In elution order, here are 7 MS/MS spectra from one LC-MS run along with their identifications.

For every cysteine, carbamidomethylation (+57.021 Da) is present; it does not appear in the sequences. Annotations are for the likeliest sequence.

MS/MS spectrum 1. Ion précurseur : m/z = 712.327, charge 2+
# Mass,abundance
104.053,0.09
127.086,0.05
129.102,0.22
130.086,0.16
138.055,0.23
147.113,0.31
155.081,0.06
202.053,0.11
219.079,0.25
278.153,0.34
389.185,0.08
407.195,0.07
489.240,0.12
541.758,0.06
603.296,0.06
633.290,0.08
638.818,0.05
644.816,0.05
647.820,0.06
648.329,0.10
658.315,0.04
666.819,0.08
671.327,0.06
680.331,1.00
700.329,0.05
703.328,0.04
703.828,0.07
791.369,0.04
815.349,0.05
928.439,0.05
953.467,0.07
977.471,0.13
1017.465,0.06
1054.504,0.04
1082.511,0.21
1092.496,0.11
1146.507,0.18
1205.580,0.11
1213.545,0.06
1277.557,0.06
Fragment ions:
- y(1)+ +K, 147.113
- y(2)+ +M, 278.153
- y(3)+ +E, 407.195
- y(5)+ +PE, 633.290
- y(8)+ +SRT, 977.471
- y(8)++, 489.240
- y(9)+ +D, 1092.496
- y(10)+ +I, 1205.580
- y(10)++, 603.296
- b(2)+ +AM(ox), 219.079
- b(7)+, 791.369
- b(9)+ +PE, 1017.465
- b(10)+ +E, 1146.507
- b(11)+ +M, 1277.557
- y(1)-H2O+, 129.102
- y(1)-NH3+, 130.086
- y(3)-H2O+, 389.185
- b(2)-CH4SO+, 155.081
- b(9)-CH4SO+, 953.467
- b(10)-CH4SO+, 1082.511
- b(11)-CH4SO+, 1213.545
- prec-CH4SO++, 680.331
- prec-H2O++, 703.328
- immonium M, 104.053
- prec-H2O++ iso1, 703.828
Suggested sequence: AM(ox)IDSRTPEEMK
Posterior probability: 90%
Alternative assignments: nothing close
Modified residues: oxidation on M2; Explained intensity: 79%; Bonds covered: 7 of 11; Protein: Ras GTPase-activating-like protein IQGAP2 (IQGAP2, Q13576)

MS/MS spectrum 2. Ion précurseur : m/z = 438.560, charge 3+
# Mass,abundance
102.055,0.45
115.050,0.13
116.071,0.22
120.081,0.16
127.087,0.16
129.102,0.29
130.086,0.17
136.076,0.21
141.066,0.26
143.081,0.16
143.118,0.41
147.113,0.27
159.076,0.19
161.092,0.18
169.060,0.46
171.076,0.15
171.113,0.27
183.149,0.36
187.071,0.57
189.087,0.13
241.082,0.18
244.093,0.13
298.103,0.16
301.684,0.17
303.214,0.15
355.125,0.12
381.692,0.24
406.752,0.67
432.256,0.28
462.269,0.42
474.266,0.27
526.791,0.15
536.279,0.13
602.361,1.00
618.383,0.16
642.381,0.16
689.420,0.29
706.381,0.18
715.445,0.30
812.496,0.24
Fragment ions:
- y(1)+ +K, 147.113
- y(2)+ +R, 303.214
- y(3)+ +E, 432.256
- y(5)+ +GI, 602.361
- y(5)++, 301.684
- y(6)+ +L, 715.445
- y(7)+ +P, 812.496
- y(7)++, 406.752
- b(2)+ +EG, 187.071
- b(3)+ +G, 244.093
- y(1)-H2O+, 129.102
- y(1)-NH3+, 130.086
- y(8)-H2O++, 462.269
- y(9)-H2O++, 526.791
- b(2)-H2O+, 169.060
- b(4)-H2O+, 355.125
- a(1)+, 102.055
- a(2)+, 159.076
- int. GG, 115.050
- int. LG-CO, 143.118
- int. LG, 171.113
Suggested sequence: EGGEEPLGIERK
Posterior probability: 99%
Alternative assignments: nothing close
Modified residues: none; Explained intensity: 65%; Bonds covered: 8 of 11; Protein: Paralemmin-3 (PALM3, A6NDB9)

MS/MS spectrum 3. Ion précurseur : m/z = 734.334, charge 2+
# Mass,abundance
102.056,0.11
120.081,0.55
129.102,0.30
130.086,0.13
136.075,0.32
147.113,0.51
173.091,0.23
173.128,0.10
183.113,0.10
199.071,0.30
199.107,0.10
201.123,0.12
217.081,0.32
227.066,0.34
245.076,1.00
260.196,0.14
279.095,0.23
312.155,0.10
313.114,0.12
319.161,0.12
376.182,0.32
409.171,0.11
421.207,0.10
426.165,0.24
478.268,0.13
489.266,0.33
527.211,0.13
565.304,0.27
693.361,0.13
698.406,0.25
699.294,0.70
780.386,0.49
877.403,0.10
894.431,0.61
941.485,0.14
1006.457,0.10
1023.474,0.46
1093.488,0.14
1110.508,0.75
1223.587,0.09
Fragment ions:
- y(1)+ +K, 147.113
- y(2)+ +I, 260.196
- y(4)+ +SM, 478.268
- y(5)+ +S, 565.304
- y(6)+ +Q, 693.361
- y(7)+ +S, 780.386
- y(8)+ +N, 894.431
- y(9)+ +E, 1023.474
- y(10)+ +S, 1110.508
- y(11)+ +L, 1223.587
- b(2)+ +ED, 245.076
- y(1)-H2O+, 129.102
- y(1)-NH3+, 130.086
- y(8)-NH3+, 877.403
- y(9)-NH3+, 1006.457
- y(10)-NH3+, 1093.488
- b(2)-H2O+, 227.066
- a(1)+, 102.056
- a(2)+, 217.081
- int. LS-CO, 173.128
- int. LS-H2O, 183.113
- int. LS, 201.123
Suggested sequence: EDLSENSQSSMIK
Posterior probability: 99%
Alternative assignments: nothing close
Modified residues: none; Explained intensity: 60%; Bonds covered: 10 of 12; Protein: Leucine-rich repeat-containing G-protein coupled receptor 4 (LGR4, Q9BXB1)

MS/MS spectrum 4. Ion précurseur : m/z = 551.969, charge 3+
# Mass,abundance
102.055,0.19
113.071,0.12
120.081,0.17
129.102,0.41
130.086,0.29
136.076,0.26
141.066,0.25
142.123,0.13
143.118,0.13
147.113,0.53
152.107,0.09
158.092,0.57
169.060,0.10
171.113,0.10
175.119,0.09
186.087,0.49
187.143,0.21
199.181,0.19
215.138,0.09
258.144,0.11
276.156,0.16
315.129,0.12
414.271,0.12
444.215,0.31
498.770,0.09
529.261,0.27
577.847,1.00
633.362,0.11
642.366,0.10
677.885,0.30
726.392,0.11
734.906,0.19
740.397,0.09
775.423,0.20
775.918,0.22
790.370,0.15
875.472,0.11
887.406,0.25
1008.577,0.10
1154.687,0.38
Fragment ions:
- y(1)+ +K, 147.113
- y(2)+ +E, 276.156
- y(10)+, 1154.687
- y(10)++, 577.847
- y(11)++ +E, 642.366
- y(12)++ +A, 677.885
- y(13)++ +N, 734.906
- b(2)+ +NA, 186.087
- y(1)-H2O+, 129.102
- y(1)-NH3+, 130.086
- y(2)-H2O+, 258.144
- y(11)-H2O++, 633.362
- y(13)-NH3++, 726.392
- b(2)-NH3+, 169.060
- a(2)+, 158.092
- int. AV-CO, 143.118
- int. AV, 171.113
- int. TL-CO, 187.143
- int. TL, 215.138
- int. NAE, 315.129
- immonium E, 102.055
Suggested sequence: NANAEPAVQRTLLEK
Posterior probability: 90%
Alternative assignments: nothing close
Modified residues: none; Explained intensity: 64%; Bonds covered: 6 of 14; Protein: CD99 antigen (CD99, P14209)

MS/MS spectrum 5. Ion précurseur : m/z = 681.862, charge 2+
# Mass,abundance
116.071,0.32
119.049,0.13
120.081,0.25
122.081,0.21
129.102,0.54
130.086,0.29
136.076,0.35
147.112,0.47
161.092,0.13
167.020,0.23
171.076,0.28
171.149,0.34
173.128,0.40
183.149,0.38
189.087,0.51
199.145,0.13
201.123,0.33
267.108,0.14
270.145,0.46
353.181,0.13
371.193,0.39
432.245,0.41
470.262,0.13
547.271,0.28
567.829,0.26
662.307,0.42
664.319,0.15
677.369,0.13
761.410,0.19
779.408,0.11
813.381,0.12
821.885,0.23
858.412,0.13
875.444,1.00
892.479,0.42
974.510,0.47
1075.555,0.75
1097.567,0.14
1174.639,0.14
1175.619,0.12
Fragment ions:
- y(1)+ +K, 147.112
- y(4)+ +LGN(deam), 432.245
- y(5)+ +D, 547.271
- y(7)+ +TI, 761.410
- y(8)+ +N, 875.444
- y(9)+ +V, 974.510
- y(10)+ +T, 1075.555
- y(11)+ +V, 1174.639
- b(2)+ +ST, 189.087
- y(1)-H2O+, 129.102
- y(1)-NH3+, 130.086
- y(8)-NH3+, 858.412
- b(2)-H2O+, 171.076
- b(3)-H2O+, 270.145
- b(4)-H2O+, 371.193
- b(5)-H2O+, 470.262
- a(2)+, 161.092
- int. TV-CO, 173.128
- int. TV, 201.123
Suggested sequence: STVTVNTIDLGN(deam)K
Posterior probability: 99%
Alternative assignments: nothing close
Modified residues: deamidation on N12; Explained intensity: 61%; Bonds covered: 8 of 12; Protein: Inositol 1,4,5-trisphosphate-gated calcium channel ITPR2 (ITPR2, Q14571)

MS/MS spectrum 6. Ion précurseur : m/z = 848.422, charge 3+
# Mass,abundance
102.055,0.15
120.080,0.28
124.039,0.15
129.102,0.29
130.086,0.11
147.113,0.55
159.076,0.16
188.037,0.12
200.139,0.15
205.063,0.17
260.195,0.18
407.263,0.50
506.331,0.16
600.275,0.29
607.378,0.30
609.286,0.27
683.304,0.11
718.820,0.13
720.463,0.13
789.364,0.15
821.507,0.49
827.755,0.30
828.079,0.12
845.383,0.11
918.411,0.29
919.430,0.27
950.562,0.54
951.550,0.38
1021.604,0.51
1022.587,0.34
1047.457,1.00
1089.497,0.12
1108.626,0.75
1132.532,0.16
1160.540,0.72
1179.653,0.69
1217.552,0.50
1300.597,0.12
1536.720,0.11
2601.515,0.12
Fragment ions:
- y(1)+ +K, 147.113
- y(2)+ +L, 260.195
- y(3)+ +F, 407.263
- y(4)+ +V, 506.331
- y(5)+ +T, 607.378
- y(6)+ +L, 720.463
- y(7)+ +T, 821.507
- y(8)+ +E, 950.562
- y(9)+ +A, 1021.604
- y(10)+ +S, 1108.626
- y(11)+ +A, 1179.653
- b(7)+, 789.364
- b(8)+ +E, 918.411
- b(9)+ +E, 1047.457
- b(10)+ +L, 1160.540
- b(11)+ +G, 1217.552
- b(11)++, 609.286
- y(1)-H2O+, 129.102
- y(1)-NH3+, 130.086
- b(11)-H2O++, 600.275
- b(12)-CH4SO+, 1300.597
- int. AS, 159.076
- int. GM(ox), 205.063
- immonium E, 102.055
- immonium F, 120.080
Suggested sequence: SSTLRDEEELGM(ox)ASAETLTVFLK
Posterior probability: 99%
Alternative assignments: nothing close
Modified residues: oxidation on M12; Explained intensity: 78%; Bonds covered: 16 of 22; Protein: Nucleotide sugar transporter SLC35D1 (SLC35D1, Q9NTN3)

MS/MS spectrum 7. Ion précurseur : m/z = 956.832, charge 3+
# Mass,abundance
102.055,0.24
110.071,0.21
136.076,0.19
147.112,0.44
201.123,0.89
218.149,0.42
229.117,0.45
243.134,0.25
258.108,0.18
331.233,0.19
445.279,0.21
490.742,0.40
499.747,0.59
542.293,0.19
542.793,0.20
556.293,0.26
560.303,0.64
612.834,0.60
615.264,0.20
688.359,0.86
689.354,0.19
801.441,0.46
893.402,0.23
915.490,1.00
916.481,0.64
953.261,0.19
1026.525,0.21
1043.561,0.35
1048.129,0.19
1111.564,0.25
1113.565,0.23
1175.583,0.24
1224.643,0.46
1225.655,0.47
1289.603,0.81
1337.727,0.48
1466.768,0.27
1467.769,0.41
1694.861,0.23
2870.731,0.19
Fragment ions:
- y(1)+ +K, 147.112
- y(2)+ +A, 218.149
- y(3)+ +L, 331.233
- y(4)+ +N, 445.279
- y(5)+ +D, 560.303
- y(6)+ +Q, 688.359
- y(7)+ +I, 801.441
- y(8)+ +N, 915.490
- y(9)+ +Q, 1043.561
- y(11)+ +DM, 1289.603
- b(2)+ +EV, 229.117
- b(5)+ +EQE, 615.264
- b(8)++ +VQR, 499.747
- b(9)+ +I, 1111.564
- b(9)++, 556.293
- b(10)+ +L, 1224.643
- b(10)++, 612.834
- b(11)+ +L, 1337.727
- b(12)+ +E, 1466.768
- y(5)-H2O+, 542.293
- y(9)-NH3+, 1026.525
- b(8)-H2O++, 490.742
- a(1)+, 102.055
- a(2)+, 201.123
- int. LE, 243.134
- int. EQ, 258.108
- b(10)+ iso1, 1225.655
- b(12)+ iso1, 1467.769
Suggested sequence: EVEQEVQRILLELDMQNIQDNLAK
Posterior probability: 99%
Alternative assignments: nothing close
Modified residues: none; Explained intensity: 81%; Bonds covered: 17 of 23; Protein: ATP-binding cassette sub-family A member 6 (ABCA6, Q8N139)

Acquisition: Biological source: Homo sapiens. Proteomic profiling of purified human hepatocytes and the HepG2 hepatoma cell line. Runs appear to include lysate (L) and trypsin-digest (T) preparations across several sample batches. Sample details: method: Q Exactive, LC-MS/MS. Protease for the digest: trypsin. Fragmentation: HCD.